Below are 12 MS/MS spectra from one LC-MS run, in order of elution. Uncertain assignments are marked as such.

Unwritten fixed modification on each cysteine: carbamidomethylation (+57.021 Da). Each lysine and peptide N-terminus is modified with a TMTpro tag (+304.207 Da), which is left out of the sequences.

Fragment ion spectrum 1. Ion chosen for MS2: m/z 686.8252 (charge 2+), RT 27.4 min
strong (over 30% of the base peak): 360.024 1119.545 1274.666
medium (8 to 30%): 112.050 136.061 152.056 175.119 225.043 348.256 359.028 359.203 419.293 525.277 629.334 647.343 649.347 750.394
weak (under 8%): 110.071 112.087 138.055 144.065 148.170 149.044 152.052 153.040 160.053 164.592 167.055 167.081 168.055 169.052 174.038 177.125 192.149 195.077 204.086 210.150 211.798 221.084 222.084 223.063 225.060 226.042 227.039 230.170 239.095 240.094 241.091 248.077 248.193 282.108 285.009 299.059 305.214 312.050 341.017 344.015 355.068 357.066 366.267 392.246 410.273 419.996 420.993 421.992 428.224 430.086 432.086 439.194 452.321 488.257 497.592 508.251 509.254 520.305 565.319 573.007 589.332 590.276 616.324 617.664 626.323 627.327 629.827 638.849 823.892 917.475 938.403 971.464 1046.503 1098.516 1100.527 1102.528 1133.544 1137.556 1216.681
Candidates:
- SQETPS(+79.97)PSR [strong]
Matched intensity: 11%; Species: Mus musculus; Measured neutral mass: 1371.636 Da
Assignments:
- y1, 175.119
- y3, 359.203
- b1, 392.246
- b2, 520.305
- b3, 649.347
- b4, 750.394
- y4-98, 428.224
- y5-98, 525.277
- y6-98, 626.323
- imm(R-17), 112.087
- cleaved tag, 305.214

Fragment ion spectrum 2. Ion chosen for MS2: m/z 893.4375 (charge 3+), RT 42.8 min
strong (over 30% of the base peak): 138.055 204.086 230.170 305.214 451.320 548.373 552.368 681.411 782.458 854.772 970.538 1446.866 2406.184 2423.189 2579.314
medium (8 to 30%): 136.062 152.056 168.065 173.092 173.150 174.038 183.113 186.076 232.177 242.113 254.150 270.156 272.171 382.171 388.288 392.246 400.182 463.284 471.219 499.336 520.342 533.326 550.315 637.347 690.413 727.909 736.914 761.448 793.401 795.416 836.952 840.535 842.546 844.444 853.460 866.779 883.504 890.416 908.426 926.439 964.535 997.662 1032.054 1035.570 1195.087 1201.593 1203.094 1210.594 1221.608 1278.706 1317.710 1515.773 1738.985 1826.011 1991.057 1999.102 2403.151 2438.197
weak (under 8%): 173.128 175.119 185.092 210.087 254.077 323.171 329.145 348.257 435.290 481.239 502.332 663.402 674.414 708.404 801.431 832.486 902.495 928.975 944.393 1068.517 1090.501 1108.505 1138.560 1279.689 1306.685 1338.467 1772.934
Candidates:
- SASSSS(+79.97)DAEGSSEDNKK [moderate]
- SASSS(+79.97)SDAEGSSEDNKK [very weak]
Positional isomers that this scan does not fully resolve.
Species: Mus musculus; Measured neutral mass: 2677.291 Da
Assignments under the best match:
- y1, 451.320
- y3, 997.662
- y3(2+), 499.336
- y7(2+), 708.404
- y8(2+), 736.914
- y9(2+), 801.431
- y10(2+), 836.952
- y15(2+), 1108.505
- b1, 392.246
- b2, 463.284
- b3, 550.315
- b4, 637.347
- y8-18(2+), 727.909
- y12-98(2+), 928.975
- b6-98, 793.401
- b7-98, 908.426
- a2, 435.290
- cleaved tag, 305.214

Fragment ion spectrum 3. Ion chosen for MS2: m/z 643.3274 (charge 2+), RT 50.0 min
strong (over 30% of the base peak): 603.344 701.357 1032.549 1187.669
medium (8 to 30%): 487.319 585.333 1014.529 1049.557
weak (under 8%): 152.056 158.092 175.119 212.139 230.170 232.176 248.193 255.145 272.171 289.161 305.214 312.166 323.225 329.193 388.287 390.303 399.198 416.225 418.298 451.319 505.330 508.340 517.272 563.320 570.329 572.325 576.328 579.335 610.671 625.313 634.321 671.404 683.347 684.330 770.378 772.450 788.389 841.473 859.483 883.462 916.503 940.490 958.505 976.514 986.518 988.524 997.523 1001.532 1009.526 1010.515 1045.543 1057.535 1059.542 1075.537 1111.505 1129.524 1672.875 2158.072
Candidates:
- LS(+79.97)PSTSGPR [very strong]
Matched intensity: 24%; Species: Mus musculus; Measured neutral mass: 1284.640 Da
Assignments:
- y1, 175.119
- y2, 272.171
- y3, 329.193
- y4, 416.225
- y5, 517.272
- y7, 701.357
- b1, 418.298
- y1-17, 158.092
- y2-17, 255.145
- y3-17, 312.166
- y4-17, 399.198
- y7-18, 683.347
- y7-17, 684.330
- y8-98, 770.378
- b2-98, 487.319
- b4-98, 671.404
- b5-98, 772.450
- b6-98, 859.483
- b7-98, 916.503
- a1, 390.303
- prec-18(2+), 634.321
- cleaved tag, 305.214

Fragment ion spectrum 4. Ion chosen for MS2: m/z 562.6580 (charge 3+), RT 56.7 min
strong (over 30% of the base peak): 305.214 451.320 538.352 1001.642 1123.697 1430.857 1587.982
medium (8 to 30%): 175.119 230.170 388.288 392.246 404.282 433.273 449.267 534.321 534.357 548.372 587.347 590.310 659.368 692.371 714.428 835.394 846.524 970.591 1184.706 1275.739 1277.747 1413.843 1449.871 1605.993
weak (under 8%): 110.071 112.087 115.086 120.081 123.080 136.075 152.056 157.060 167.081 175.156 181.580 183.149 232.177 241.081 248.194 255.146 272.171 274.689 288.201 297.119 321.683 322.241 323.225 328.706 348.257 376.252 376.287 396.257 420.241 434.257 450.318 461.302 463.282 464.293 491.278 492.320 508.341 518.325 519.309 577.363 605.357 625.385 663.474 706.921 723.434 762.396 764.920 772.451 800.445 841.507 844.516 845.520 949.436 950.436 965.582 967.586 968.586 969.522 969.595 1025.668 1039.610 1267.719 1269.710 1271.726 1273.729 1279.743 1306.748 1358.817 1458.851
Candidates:
- VNS(+79.97)PLSRPK [strong]
- VNSPLS(+79.97)RPK [very weak]
Positional isomers that this scan does not fully resolve.
Matched intensity: 21%; Species: Mus musculus; Measured neutral mass: 1684.952 Da
Assignments under the best match:
- y1, 451.320
- y2, 548.372
- y2(2+), 274.689
- y4(2+), 396.257
- y6, 1001.642
- b1, 404.282
- b2, 518.325
- y6-18(2+), 492.320
- y8-98, 1184.706
- b3-98, 587.347
- a1, 376.287
- imm(R-17), 112.087
- cleaved tag, 305.214

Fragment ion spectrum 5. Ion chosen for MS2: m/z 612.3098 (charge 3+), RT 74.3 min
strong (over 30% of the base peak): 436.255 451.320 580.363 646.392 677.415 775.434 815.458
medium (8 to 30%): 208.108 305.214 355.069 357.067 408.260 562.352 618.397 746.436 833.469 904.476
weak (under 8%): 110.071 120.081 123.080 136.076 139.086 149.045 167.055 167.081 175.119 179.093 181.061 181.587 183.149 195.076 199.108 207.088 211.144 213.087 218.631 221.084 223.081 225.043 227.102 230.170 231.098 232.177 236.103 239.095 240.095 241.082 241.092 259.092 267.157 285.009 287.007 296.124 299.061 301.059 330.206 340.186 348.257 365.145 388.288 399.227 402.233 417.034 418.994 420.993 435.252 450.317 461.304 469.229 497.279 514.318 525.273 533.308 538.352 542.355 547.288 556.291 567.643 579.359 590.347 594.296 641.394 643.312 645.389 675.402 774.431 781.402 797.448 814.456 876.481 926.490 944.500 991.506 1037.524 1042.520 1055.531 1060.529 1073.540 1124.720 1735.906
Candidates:
- MPIEESS(+79.97)PEK [very strong]
Matched intensity: 61%; Species: Mus musculus; Measured neutral mass: 1833.908 Da
Assignments:
- y1, 451.320
- y2, 580.363
- y3, 677.415
- b1, 436.255
- b2, 533.308
- b3, 646.392
- b4, 775.434
- b5, 904.476
- b6, 991.506
- y2-18, 562.352
- y3-18(2+), 330.206
- y4-98, 746.436
- y5-98, 833.469
- b7-98, 1060.529
- a1, 408.260
- a3, 618.397
- a5, 876.481
- internal PI-28, 183.149
- internal PE-28, 199.108
- internal PI, 211.144
- internal PE, 227.102
- internal EE-28, 231.098
- internal EE-18, 241.082
- internal EE, 259.092
- internal PIE, 340.186
- internal PIEE, 469.229
- cleaved tag, 305.214

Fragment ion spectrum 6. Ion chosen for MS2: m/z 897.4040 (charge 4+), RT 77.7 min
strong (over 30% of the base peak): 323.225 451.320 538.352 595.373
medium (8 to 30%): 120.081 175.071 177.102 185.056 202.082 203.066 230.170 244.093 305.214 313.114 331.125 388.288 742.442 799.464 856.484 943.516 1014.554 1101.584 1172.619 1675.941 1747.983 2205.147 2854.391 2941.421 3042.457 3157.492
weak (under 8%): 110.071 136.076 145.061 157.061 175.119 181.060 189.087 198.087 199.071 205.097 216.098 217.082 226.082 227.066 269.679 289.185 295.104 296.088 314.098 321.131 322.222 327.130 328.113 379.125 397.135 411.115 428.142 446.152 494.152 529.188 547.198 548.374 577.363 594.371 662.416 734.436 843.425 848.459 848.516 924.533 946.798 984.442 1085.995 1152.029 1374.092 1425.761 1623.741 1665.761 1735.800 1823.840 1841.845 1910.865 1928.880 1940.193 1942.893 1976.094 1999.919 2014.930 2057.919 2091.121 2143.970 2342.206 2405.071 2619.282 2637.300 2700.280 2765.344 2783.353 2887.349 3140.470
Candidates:
- DSQDT(+79.97)SAEQSDHDDEVASLASASGGFGSK [very weak]
- DSQDTS(+79.97)AEQSDHDDEVASLASASGGFGSK [very weak]
- DS(+79.97)QDTSAEQSDHDDEVASLASASGGFGSK [very weak]
- DSQDTSAEQSDHDDEVAS(+79.97)LASASGGFGSK [very weak]
Positional isomers that this scan does not fully resolve.
Species: Mus musculus; Measured neutral mass: 3585.587 Da
Assignments under the best match:
- y1, 451.320
- y2, 538.352
- y2(2+), 269.679
- y3, 595.373
- y4, 742.442
- y5, 799.464
- y6, 856.484
- y7, 943.516
- y8, 1014.554
- y9, 1101.584
- y10, 1172.619
- y3-18, 577.363
- y3-18(2+), 289.185
- y13-18, 1425.761
- b25-98(2+), 1374.092
- internal ASG-18, 198.087
- internal SGG, 202.082
- internal ASG, 216.098
- internal SQD-18, 313.114
- internal SQD, 331.125
- imm(H), 110.071
- imm(F), 120.081
- cleaved tag, 305.214

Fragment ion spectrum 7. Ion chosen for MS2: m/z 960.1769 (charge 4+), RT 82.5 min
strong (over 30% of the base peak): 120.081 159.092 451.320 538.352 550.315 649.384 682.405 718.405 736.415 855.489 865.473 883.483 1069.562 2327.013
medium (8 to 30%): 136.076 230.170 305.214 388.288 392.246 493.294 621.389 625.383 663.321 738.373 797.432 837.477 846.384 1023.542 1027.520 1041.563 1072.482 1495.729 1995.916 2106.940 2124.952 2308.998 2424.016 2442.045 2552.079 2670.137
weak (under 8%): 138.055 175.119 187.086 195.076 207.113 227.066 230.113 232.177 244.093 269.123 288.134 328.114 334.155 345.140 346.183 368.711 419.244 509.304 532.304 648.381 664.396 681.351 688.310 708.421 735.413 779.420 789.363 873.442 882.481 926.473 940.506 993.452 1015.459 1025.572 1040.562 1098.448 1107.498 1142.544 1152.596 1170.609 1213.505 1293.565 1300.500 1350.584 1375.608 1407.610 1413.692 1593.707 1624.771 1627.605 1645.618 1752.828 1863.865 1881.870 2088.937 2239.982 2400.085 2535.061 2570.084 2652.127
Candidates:
- STGVSFWTQDSDENEQERQS(+79.97)DTEDGSSK [very strong]
Matched intensity: 76%; Species: Mus musculus; Measured neutral mass: 3836.678 Da
Assignments:
- y1, 451.320
- y2, 538.352
- y3, 625.383
- y4, 682.405
- y5, 797.432
- y6, 926.473
- y7, 1027.520
- y8, 1142.544
- y11, 1593.707
- b1, 392.246
- b2, 493.294
- b3, 550.315
- b4, 649.384
- b5, 736.415
- b6, 883.483
- b7, 1069.562
- b8, 1170.609
- b10, 1413.692
- y4-18, 664.396
- y5-18, 779.420
- y11-98, 1495.729
- y12-98, 1624.771
- y13-98, 1752.828
- y14-98, 1881.870
- y15-98, 1995.916
- y16-98, 2124.952
- y17-98, 2239.982
- y18-98, 2327.013
- y19-98, 2442.045
- y20-98, 2570.084
- b3-18, 532.304
- b5-18, 718.405
- b6-18, 865.473
- b8-18, 1152.596
- a4, 621.389
- a5, 708.421
- a6, 855.489
- a7, 1041.563
- internal TQ, 230.113
- internal QD, 244.093
- internal WT, 288.134
- internal FW, 334.155
- internal TQD, 345.140
- imm(F), 120.081
- imm(W), 159.092
- cleaved tag, 305.214

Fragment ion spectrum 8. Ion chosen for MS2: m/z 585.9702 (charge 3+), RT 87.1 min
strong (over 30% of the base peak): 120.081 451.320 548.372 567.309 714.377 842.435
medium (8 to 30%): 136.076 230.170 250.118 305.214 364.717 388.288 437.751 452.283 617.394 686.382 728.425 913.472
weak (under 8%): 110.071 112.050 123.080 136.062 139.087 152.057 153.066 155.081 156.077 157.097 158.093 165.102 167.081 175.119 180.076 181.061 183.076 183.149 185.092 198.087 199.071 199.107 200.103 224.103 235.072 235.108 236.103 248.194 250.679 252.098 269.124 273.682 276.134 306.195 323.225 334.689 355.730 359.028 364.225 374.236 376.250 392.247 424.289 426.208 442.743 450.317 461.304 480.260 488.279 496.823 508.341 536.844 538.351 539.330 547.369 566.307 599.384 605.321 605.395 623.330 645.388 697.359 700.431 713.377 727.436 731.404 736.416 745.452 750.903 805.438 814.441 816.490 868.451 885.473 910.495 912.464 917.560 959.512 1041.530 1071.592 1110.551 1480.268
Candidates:
- FDFQAQS(+79.97)PK [very strong]
Matched intensity: 60%; Species: Mus musculus; Measured neutral mass: 1754.889 Da
Assignments:
- y1, 451.320
- y2, 548.372
- b1, 452.283
- b2, 567.309
- b3, 714.377
- b4, 842.435
- b5, 913.472
- b6, 1041.530
- y3-98, 617.394
- y3-18, 697.359
- y4-98, 745.452
- y5-98, 816.490
- b7-98, 1110.551
- a1, 424.289
- a3, 686.382
- a4, 814.441
- a5, 885.473
- internal QA, 200.103
- internal FQ, 276.134
- imm(F), 120.081
- cleaved tag, 305.214

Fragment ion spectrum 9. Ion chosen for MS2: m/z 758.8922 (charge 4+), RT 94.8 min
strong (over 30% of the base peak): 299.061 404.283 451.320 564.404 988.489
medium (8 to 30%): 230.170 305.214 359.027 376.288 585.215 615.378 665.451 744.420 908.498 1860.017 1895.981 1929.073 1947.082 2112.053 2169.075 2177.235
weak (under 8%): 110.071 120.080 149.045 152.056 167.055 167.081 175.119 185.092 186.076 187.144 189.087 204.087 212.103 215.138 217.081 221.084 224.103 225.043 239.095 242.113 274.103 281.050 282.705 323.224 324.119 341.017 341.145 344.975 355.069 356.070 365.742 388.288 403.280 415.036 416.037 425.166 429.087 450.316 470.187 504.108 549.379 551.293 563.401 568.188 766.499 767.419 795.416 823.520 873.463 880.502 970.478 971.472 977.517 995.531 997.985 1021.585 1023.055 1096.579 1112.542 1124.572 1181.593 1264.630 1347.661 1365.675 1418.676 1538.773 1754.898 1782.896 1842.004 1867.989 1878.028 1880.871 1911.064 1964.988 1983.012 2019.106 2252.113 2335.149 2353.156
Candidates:
- VPNEEDPS(+79.97)LDRPFISEGTTLK [strong]
Matched intensity: 60%; Species: Mus musculus; Measured neutral mass: 3031.540 Da
Assignments:
- y1, 451.320
- y2, 564.404
- y2(2+), 282.705
- y3, 665.451
- y4, 766.499
- y5, 823.520
- b1, 404.283
- b3, 615.378
- b4, 744.420
- b5, 873.463
- b6, 988.489
- b13, 1880.871
- y7-18, 1021.585
- y15-98, 1947.082
- b6-18, 970.478
- b6-17, 971.472
- b11-98, 1538.773
- b13-98, 1782.896
- b14-98, 1895.981
- b15-98, 1983.012
- b16-98, 2112.053
- b17-98, 2169.075
- a1, 376.288
- internal TL-28, 187.144
- internal SE-28, 189.087
- internal PN, 212.103
- internal TL, 215.138
- internal SE, 217.081
- internal SEG, 274.103
- internal PNE, 341.145
- internal PNEE, 470.187
- internal PNEED, 585.215
- imm(F), 120.080
- cleaved tag, 305.214

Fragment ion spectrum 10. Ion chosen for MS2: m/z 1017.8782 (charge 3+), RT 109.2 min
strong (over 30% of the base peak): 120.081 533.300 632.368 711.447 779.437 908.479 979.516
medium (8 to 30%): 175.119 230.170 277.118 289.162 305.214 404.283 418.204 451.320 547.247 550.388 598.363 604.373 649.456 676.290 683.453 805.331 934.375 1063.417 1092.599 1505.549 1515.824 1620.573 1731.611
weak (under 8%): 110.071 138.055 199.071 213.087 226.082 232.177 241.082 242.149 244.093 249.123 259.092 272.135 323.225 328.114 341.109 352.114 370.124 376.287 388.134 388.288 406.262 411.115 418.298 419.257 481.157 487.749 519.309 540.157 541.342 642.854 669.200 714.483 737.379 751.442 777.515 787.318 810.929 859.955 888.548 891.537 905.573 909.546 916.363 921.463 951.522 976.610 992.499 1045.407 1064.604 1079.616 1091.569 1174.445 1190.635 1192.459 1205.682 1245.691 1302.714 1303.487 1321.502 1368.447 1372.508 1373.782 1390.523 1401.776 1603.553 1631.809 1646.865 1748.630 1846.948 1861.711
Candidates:
- VHGLPTTS(+79.97)PSGVNMAELAQQVVK [moderate]
- VHGLPTT(+79.97)SPSGVNMAELAQQVVK [very weak]
- VHGLPTTSPS(+79.97)GVNMAELAQQVVK [very weak]
Positional isomers that this scan does not fully resolve.
Species: Mus musculus; Measured neutral mass: 3050.613 Da
Assignments under the best match:
- y1, 451.320
- y2, 550.388
- y3, 649.456
- y4, 777.515
- y5, 905.573
- y6, 976.610
- b1, 404.283
- b2, 541.342
- b3, 598.363
- b4, 711.447
- b6, 909.546
- b13, 1631.809
- y5-17, 888.548
- b6-18, 891.537
- b8-98, 1079.616
- a1, 376.287
- a4, 683.453
- imm(H), 110.071
- cleaved tag, 305.214

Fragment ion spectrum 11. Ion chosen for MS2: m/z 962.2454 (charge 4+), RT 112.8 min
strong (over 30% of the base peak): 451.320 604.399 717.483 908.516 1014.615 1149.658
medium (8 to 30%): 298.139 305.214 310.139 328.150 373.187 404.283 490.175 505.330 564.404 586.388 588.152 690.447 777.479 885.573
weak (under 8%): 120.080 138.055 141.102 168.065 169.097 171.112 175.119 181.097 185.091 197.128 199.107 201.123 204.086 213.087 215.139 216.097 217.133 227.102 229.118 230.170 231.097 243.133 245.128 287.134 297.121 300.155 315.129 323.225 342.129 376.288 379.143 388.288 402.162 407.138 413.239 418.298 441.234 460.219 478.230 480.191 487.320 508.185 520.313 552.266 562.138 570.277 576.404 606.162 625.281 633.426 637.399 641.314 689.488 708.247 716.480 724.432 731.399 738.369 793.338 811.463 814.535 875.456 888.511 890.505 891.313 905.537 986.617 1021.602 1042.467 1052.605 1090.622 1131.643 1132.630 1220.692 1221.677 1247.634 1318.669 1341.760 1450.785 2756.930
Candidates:
- VTVLPAEPTEIEASQADIETEAPFQSGS(+79.97)LK [very strong]
Matched intensity: 75%; Species: Mus musculus; Measured neutral mass: 3844.952 Da
Assignments:
- y1, 451.320
- y2, 564.404
- y3, 731.399
- y5, 875.456
- y8, 1247.634
- y9, 1318.669
- b1, 404.283
- b2, 505.330
- b3, 604.399
- b4, 717.483
- b5, 814.535
- b6, 885.573
- b7, 1014.615
- b10, 1341.760
- y3-98, 633.426
- y4-98, 690.447
- y5-98, 777.479
- y6-98, 905.537
- y7-98, 1052.605
- y8-98, 1149.658
- y9-98, 1220.692
- y11-98, 1450.785
- b2-18, 487.320
- b3-18, 586.388
- a1, 376.288
- a3, 576.404
- a4, 689.488
- a7, 986.617
- internal PA-28, 141.102
- internal PA, 169.097
- internal PT-28, 171.112
- internal PT-18, 181.097
- internal PT, 199.107
- internal TV, 201.123
- internal TE-18, 213.087
- internal EI-28, 215.139
- internal SQ, 216.097
- internal PF-28, 217.133
- internal EP, 227.102
- internal DI, 229.118
- internal TE, 231.097
- internal EI, 243.133
- internal PF, 245.128
- internal ASQ, 287.134
- internal PAE, 298.139
- internal ADI, 300.155
- internal EPT-18, 310.139
- internal QAD, 315.129
- internal EPT, 328.150
- internal PFQ, 373.187
- internal SQAD, 402.162
- internal PTEI, 441.234
- internal PFQS, 460.219
- internal PTEIE, 570.277
- internal PAEPTE, 625.281
- internal PTEIEA, 641.314
- imm(F), 120.080
- cleaved tag, 305.214

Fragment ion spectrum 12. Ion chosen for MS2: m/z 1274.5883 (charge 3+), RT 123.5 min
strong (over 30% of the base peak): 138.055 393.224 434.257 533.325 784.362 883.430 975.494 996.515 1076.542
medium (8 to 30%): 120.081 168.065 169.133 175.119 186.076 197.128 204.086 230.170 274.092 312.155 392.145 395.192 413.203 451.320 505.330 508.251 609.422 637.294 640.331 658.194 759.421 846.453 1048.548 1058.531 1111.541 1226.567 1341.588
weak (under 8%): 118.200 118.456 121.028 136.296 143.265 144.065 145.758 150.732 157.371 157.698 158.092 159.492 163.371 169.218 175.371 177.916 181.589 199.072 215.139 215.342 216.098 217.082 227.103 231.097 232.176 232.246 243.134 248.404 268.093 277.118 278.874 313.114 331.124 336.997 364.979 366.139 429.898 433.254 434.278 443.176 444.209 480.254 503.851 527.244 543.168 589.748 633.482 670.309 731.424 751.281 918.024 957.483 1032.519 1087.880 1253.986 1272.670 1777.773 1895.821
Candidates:
- EVPESETPVDT(+79.97)NLIELDTNDDDIVFEDFAR [weak]
- EVPESETPVDTNLIELDT(+79.97)NDDDIVFEDFAR [weak]
Positional isomers that this scan does not fully resolve.
Species: Mus musculus; Measured neutral mass: 3820.743 Da
Assignments under the best match:
- y1, 175.119
- y3, 393.224
- y4, 508.251
- y5, 637.294
- y6, 784.362
- y7, 883.430
- y8, 996.515
- y9, 1111.541
- y10, 1226.567
- y11, 1341.588
- b1, 434.257
- b2, 533.325
- b4, 759.421
- b5, 846.453
- b6, 975.494
- b7, 1076.542
- b9, 1272.670
- y1-17, 158.092
- y16-18, 1895.821
- b6-18, 957.483
- b7-18, 1058.531
- a2, 505.330
- a4, 731.424
- a7, 1048.548
- internal VP-28, 169.133
- internal VP, 197.128
- internal ES-18, 199.072
- internal IE-28, 215.139
- internal TN, 216.098
- internal ES, 217.082
- internal PE, 227.103
- internal ET, 231.097
- internal IE, 243.134
- internal FE, 277.118
- internal PVD, 312.155
- internal DTN-18, 313.114
- internal DTN, 331.124
- internal FED, 392.145
- internal VPES, 413.203
- internal PESE, 443.176
- internal LDTN, 444.209
- imm(F), 120.081

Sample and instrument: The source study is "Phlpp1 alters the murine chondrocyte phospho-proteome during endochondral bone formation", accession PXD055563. Material from Mus musculus was analysed. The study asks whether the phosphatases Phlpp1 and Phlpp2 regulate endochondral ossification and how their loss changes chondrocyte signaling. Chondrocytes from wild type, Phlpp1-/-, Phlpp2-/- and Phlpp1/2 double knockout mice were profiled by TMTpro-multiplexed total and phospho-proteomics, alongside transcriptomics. Digested with trypsin. The peptides were measured on Orbitrap Fusion Lumos.